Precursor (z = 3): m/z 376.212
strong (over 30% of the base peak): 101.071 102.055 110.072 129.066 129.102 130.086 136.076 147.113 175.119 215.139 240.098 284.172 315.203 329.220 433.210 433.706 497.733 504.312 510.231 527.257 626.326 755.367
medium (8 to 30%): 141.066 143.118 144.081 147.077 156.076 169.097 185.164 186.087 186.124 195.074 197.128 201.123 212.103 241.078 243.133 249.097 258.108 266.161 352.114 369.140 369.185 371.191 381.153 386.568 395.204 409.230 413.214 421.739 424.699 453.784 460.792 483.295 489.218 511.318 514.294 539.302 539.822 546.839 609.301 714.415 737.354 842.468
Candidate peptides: no confident match
Measured neutral mass: 1125.614 Da

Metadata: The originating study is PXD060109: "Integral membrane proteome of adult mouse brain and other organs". The sample was taken from Mus musculus. Recorded for this sample: genotype: wild type; material: spleen; extract: integral membrane fraction (carbonate-extracted); time: adult. Proteolysis: trypsin.